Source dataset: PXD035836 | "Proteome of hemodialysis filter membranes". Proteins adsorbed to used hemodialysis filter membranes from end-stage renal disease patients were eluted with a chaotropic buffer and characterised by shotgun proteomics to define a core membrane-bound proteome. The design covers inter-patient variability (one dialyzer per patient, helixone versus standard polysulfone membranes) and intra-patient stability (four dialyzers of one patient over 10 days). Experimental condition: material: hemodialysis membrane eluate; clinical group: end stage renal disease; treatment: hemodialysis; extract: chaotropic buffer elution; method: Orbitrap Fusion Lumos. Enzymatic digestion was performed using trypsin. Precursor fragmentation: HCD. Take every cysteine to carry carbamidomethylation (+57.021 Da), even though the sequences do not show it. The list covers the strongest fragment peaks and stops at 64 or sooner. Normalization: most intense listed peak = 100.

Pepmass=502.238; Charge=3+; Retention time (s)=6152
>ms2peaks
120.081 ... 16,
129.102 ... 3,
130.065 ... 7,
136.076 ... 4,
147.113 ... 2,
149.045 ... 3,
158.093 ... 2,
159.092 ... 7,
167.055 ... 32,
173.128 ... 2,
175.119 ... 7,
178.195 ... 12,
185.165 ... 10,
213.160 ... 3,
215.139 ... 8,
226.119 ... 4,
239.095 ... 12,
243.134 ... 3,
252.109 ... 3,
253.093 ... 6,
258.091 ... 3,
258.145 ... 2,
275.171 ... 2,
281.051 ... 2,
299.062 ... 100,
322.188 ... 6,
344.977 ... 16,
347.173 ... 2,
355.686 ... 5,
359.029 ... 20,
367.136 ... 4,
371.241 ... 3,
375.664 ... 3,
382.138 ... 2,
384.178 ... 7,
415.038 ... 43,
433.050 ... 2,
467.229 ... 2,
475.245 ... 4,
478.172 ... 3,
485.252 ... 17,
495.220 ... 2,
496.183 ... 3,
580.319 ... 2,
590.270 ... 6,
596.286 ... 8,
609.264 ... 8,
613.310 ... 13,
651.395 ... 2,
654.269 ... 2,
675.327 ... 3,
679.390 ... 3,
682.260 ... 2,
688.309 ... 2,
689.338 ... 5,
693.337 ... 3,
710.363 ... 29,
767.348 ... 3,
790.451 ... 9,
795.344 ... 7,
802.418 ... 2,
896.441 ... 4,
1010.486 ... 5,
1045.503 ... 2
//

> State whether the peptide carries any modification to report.
None.

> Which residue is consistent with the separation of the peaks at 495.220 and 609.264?
Difference 114.044, in line with asparagine (N) (residue mass 114.043).

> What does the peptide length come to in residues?
11 residues in total.

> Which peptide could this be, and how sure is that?
LEDHNWPQYFR, probability 0.99

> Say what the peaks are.
imm(F) 120.081
imm(Y) 136.076
y1-NH3 158.093
imm(W) 159.092
y1 175.119
a2 215.139
b2 243.134
y2 322.188
y5-NH3++ 347.173
y5++ 355.686
int. DHN 367.136
int. EDH 382.138
a4 467.229
y3 485.252
b4 495.220
int. EDHN 496.183
y4-NH3 596.286
b5 609.264
y4 613.310
y5-NH3 693.337
y5 710.363
a6 767.348
b6 795.344
y6 896.441
y7 1010.486

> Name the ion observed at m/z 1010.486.
The peak at m/z 1010.486 comes from y7, that is, the last 7 residues (NWPQYFR), charge 1+.

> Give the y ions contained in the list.
y1, y2, y3, y4, y5, y6 and y7.

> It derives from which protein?
Meprin A subunit alpha (MEP1A, Q16819), residues 661 to 671.

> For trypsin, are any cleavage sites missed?
No missed cleavages.